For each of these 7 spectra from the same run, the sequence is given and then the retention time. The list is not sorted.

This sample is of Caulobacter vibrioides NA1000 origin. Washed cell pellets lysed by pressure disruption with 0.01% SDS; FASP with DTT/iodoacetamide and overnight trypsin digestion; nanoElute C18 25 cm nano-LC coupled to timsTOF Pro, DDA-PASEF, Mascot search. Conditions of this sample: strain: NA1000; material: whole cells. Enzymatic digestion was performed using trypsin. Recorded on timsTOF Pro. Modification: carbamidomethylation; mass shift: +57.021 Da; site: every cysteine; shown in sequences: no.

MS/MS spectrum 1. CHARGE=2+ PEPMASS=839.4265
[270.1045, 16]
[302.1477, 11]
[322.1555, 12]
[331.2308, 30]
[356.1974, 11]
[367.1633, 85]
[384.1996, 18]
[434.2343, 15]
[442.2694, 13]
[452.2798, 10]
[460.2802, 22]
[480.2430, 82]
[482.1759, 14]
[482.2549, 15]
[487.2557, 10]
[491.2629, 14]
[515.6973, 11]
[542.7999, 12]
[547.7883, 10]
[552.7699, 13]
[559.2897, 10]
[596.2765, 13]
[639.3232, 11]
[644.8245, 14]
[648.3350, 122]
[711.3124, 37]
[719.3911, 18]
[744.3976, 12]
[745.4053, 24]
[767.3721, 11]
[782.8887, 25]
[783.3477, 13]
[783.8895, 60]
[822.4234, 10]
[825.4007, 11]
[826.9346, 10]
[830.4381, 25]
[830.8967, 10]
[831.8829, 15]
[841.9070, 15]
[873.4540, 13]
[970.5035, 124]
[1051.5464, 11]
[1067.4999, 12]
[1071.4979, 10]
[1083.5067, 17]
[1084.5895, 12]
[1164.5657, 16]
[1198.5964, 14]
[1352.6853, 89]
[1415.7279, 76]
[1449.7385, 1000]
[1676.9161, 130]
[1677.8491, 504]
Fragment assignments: 331.23 -> y(3); 460.28 -> y(4); 744.40 -> y(6); 873.45 -> y(7); 970.50 -> y(8); 1198.60 -> y(10); 648.34 -> y(11)(2+); 1352.69 -> y(12); 1449.74 -> y(13); 782.89 -> y(14)(2+); 480.24 -> b(5); 1071.50 -> b(10); 442.27 -> y(4)-H2O; 639.32 -> y(11)-H2O(2+); 830.44 -> p-H2O(2+); 1677.85 -> p; 367.16 -> int DPGP; 711.31 -> int PEHFEA
Potential peptides:
1. IDPGPDLPEHFEALK | 99%
Retention time: 39.5 min

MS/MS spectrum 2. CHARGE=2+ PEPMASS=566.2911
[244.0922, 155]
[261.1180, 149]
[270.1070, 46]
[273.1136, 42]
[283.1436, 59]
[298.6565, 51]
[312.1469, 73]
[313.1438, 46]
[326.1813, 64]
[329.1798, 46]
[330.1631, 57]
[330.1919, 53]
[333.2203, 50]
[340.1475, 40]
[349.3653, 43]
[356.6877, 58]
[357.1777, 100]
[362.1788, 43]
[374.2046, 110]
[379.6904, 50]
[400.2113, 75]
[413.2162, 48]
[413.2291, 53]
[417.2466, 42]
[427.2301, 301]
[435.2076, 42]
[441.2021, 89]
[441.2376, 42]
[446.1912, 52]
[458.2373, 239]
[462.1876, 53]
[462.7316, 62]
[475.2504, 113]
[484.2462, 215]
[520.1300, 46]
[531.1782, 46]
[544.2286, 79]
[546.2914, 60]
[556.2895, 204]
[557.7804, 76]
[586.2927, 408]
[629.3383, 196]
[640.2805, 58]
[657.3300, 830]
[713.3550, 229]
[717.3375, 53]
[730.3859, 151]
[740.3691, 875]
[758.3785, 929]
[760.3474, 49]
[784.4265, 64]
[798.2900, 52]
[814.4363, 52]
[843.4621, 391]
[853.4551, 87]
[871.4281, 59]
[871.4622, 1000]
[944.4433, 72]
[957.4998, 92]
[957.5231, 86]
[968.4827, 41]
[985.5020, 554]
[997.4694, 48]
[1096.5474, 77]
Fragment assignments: 261.12 -> y(2); 374.20 -> y(3); 475.25 -> y(4); 546.29 -> y(5); 458.24 -> b(4); 586.29 -> b(5); 657.33 -> b(6); 758.38 -> b(7); 379.69 -> b(7)(2+); 871.46 -> b(8); 985.50 -> b(9); 244.09 -> y(2)-NH3; 357.18 -> y(3)-NH3; 441.20 -> b(4)-NH3; 740.37 -> b(7)-H2O; 853.46 -> b(8)-H2O; 427.23 -> b(8)-H2O(2+); 968.48 -> b(9)-NH3; 484.25 -> b(9)-H2O(2+); 629.34 -> a(6); 730.39 -> a(7); 843.46 -> a(8); 557.78 -> p-NH3(2+); 329.18 -> int TLN
Potential peptides:
1. DRVSQATLNQ | 99%
Retention time: 18.3 min

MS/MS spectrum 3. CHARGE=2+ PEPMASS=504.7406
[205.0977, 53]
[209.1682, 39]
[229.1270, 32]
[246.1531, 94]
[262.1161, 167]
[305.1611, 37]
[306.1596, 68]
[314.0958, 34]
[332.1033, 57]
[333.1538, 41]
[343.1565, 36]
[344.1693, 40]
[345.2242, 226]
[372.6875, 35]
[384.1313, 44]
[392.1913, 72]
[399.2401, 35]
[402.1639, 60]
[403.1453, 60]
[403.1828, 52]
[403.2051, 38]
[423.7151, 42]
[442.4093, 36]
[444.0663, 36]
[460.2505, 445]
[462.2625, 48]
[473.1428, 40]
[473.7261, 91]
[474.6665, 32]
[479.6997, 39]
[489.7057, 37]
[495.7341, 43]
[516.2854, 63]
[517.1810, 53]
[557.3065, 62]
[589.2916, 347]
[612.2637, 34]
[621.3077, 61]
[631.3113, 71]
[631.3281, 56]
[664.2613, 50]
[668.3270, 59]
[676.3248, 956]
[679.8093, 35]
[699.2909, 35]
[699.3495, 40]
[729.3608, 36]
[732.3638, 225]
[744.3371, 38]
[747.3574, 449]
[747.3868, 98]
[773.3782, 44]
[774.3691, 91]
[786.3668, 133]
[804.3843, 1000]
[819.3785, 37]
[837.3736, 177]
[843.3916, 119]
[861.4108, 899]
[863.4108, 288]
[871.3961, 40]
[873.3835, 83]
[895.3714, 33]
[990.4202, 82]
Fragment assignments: 246.15 -> y(2); 345.22 -> y(3); 460.25 -> y(4); 589.29 -> y(5); 676.32 -> y(6); 747.36 -> y(7); 804.38 -> y(8); 861.41 -> y(9); 205.10 -> b(2); 262.12 -> b(3); 333.15 -> b(4); 664.26 -> b(7); 229.13 -> y(2)-NH3; 729.36 -> y(7)-H2O; 786.37 -> y(8)-H2O; 843.39 -> y(9)-H2O; 305.16 -> a(4); 495.73 -> p-H2O(2+); 403.15 -> int ASED
Potential peptides:
1. FGGASEDVAR | 99%
Retention time: 18.9 min

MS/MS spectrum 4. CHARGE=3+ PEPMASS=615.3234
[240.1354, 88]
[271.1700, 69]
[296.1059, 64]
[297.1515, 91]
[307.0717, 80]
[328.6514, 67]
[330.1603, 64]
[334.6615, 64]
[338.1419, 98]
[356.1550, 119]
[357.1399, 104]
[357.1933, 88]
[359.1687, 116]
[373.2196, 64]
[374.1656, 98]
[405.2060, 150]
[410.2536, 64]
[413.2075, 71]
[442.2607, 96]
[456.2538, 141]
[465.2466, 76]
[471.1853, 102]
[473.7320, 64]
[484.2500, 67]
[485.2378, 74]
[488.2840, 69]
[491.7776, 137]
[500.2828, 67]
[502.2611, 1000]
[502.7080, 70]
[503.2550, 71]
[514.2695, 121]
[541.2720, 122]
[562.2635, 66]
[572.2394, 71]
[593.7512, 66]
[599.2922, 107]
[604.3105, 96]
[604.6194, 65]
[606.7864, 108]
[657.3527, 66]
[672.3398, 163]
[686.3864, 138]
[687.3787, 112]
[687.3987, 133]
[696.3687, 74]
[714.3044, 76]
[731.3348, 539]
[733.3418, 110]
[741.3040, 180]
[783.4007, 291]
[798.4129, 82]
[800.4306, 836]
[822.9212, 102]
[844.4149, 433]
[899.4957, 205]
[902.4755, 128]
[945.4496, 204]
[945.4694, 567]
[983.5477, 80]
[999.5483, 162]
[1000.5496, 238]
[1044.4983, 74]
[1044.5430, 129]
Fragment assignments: 405.21 -> y(4); 502.26 -> y(5); 731.33 -> y(7); 844.41 -> y(8); 945.47 -> y(9); 1044.54 -> y(10); 442.26 -> b(4); 686.39 -> b(6); 800.43 -> b(7); 899.50 -> b(8); 1000.55 -> b(9); 484.25 -> y(5)-H2O; 485.24 -> y(5)-NH3; 714.30 -> y(7)-NH3; 783.40 -> b(7)-NH3; 491.78 -> b(9)-H2O(2+); 356.16 -> int NPGS; 359.17 -> int PFN
Potential peptides:
1. ALEKPFNVTLDNPGSNK | 99%
Retention time: 33.3 min

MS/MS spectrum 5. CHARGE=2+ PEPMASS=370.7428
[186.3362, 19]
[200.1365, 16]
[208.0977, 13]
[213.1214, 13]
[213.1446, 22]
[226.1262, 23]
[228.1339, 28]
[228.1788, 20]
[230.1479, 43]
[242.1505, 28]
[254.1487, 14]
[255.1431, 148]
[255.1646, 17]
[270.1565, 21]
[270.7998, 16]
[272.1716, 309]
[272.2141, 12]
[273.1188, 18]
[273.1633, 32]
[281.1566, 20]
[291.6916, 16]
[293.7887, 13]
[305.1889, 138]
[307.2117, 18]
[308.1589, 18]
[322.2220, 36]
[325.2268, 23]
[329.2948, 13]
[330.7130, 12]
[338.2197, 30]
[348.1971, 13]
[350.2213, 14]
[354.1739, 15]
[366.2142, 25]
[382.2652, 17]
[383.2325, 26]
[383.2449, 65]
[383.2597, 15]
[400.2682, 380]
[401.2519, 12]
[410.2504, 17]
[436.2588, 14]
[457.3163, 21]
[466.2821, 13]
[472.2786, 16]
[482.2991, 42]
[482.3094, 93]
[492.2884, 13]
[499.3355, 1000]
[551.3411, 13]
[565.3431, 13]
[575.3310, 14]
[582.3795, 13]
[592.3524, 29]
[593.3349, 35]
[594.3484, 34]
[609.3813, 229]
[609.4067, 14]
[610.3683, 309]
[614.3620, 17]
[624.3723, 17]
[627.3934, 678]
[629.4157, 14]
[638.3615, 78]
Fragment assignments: 272.17 -> y(2); 400.27 -> y(3); 499.34 -> y(4); 627.39 -> y(6); 242.15 -> b(3); 255.14 -> y(2)-NH3; 383.24 -> y(3)-NH3; 482.31 -> y(4)-NH3; 610.37 -> y(6)-NH3; 228.13 -> int AGV
Potential peptides:
1. LAGVKPR | 85%
Retention time: 13.5 min

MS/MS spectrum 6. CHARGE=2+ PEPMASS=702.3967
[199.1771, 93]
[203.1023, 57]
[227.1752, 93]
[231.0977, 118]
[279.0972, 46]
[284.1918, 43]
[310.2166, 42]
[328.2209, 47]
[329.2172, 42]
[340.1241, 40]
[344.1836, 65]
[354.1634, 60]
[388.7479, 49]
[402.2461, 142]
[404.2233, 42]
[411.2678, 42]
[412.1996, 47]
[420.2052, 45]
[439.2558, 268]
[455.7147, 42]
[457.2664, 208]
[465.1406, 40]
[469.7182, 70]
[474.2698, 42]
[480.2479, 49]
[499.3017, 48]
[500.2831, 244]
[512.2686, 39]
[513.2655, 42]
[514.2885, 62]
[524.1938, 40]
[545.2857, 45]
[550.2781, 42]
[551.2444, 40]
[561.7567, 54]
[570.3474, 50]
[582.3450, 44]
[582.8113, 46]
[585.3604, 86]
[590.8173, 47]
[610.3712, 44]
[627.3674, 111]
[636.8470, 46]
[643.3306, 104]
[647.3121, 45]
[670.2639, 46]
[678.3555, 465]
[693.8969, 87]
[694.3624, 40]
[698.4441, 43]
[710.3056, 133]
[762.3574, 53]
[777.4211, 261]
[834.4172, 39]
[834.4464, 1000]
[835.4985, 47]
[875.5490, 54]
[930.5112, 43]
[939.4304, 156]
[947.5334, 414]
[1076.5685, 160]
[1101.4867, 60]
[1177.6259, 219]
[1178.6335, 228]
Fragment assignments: 402.25 -> y(3); 678.36 -> y(5); 777.42 -> y(6); 834.45 -> y(7); 947.53 -> y(8); 474.27 -> y(8)(2+); 1076.57 -> y(9); 1177.63 -> y(10); 227.18 -> b(2); 328.22 -> b(3); 457.27 -> b(4); 570.35 -> b(5); 627.37 -> b(6); 930.51 -> y(8)-NH3; 636.85 -> y(11)-H2O(2+); 310.22 -> b(3)-H2O; 439.26 -> b(4)-H2O; 199.18 -> a(2); 693.90 -> p-NH3(2+); 203.10 -> int TE-CO; 231.10 -> int TE; 344.18 -> int ITE; 1178.63 -> y(10) iso1
Potential peptides:
1. LITELGVFEINR | 99%
Retention time: 42.7 min

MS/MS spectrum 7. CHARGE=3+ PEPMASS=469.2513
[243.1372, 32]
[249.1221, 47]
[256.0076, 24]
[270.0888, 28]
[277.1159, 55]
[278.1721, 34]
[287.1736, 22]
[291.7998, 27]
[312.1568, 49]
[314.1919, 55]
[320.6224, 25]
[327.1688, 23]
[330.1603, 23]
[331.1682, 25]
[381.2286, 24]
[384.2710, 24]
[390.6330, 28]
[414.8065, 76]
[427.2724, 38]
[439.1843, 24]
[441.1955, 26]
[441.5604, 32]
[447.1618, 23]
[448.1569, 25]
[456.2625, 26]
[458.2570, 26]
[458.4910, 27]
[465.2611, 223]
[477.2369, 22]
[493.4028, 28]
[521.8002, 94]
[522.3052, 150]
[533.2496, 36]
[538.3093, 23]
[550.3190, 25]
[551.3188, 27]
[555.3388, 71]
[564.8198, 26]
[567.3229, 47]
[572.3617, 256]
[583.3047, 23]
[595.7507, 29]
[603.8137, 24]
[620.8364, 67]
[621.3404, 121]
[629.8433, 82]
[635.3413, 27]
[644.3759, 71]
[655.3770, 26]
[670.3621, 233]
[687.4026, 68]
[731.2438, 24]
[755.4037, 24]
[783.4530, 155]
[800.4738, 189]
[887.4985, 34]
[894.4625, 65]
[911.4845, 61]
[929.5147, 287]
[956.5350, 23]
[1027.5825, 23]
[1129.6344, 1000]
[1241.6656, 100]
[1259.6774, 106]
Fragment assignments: 572.36 -> y(4); 687.40 -> y(5); 800.47 -> y(6); 929.51 -> y(7); 465.26 -> y(7)(2+); 521.80 -> y(8)(2+); 1129.63 -> y(9); 629.84 -> y(10)(2+); 277.12 -> b(2); 477.24 -> b(4); 314.19 -> y(2)-NH3; 427.27 -> y(3)-NH3; 555.34 -> y(4)-NH3; 278.17 -> y(4)-NH3(2+); 670.36 -> y(5)-NH3; 783.45 -> y(6)-NH3; 456.26 -> y(7)-H2O(2+); 1241.67 -> y(10)-NH3; 620.84 -> y(10)-H2O(2+); 249.12 -> a(2)
Potential peptides:
1. FESIELDQIRR | 99%
Retention time: 33.0 min